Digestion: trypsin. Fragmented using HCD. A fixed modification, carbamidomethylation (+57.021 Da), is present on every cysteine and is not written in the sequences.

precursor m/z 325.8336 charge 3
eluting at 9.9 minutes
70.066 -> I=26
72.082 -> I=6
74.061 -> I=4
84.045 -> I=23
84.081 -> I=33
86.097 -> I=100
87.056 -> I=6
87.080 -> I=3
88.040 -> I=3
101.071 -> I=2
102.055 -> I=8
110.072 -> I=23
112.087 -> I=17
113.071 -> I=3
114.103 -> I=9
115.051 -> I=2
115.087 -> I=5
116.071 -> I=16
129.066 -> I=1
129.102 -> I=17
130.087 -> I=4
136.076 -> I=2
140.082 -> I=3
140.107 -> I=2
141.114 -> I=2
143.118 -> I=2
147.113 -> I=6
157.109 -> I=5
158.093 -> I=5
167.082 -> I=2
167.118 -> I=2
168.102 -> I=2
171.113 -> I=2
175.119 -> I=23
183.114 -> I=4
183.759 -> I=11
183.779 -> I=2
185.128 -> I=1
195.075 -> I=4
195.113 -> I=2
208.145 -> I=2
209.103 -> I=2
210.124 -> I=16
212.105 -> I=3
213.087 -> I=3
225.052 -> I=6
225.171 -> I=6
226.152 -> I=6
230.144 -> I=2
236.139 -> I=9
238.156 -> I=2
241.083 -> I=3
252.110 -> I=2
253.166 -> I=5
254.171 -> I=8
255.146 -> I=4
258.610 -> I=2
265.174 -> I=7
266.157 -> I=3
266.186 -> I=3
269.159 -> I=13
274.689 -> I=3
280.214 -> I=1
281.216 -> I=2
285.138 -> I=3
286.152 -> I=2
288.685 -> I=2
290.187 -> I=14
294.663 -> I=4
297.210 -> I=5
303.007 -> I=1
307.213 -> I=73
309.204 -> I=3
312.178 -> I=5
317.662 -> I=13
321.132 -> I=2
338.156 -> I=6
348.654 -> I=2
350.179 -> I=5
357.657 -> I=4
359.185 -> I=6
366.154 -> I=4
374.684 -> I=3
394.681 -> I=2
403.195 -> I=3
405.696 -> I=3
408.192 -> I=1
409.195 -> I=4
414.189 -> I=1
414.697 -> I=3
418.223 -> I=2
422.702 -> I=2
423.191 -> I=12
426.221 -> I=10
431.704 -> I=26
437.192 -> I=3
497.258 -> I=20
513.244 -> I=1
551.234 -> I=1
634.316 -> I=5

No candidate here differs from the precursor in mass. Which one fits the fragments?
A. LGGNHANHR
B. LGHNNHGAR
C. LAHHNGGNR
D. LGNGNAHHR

The answer is LGGNHANHR, option A. Series b and y, matched ions: 10 for A, 4 for B, 3 for C and 7 for D.

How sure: 99%
Annotated peaks:
175.119 → y1
312.178 → y2
426.221 → y3
497.258 → y4
634.316 → y5
317.662 → y5^2
374.684 → y6^2
403.195 → y7^2
431.704 → y8^2
171.113 → b2
157.109 → y1-H2O
158.093 → y1-NH3
409.195 → y3-NH3
394.681 → y7-NH3^2
423.191 → y8-NH3^2
210.124 → b3-H2O
143.118 → a2
366.154 → int. GGNH
437.192 → int. NHAN
86.097 → Imm-L/I
87.056 → Imm-N
110.072 → Imm-H
112.087 → Imm-R-NH3